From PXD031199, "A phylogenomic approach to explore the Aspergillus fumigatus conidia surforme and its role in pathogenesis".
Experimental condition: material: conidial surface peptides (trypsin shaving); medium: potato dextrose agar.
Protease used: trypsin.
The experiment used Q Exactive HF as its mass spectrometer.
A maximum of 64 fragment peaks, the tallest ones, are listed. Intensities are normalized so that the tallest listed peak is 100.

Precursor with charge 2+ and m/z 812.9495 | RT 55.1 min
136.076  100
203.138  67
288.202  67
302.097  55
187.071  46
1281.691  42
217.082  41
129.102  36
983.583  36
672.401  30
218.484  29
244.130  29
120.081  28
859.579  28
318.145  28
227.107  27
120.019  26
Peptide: IETPSNPTLGLVDIR (moderate)
Assignments: y_2+ at 288.20, y_12+ at 1281.69, y_9+ at 983.58, y_6+ at 672.40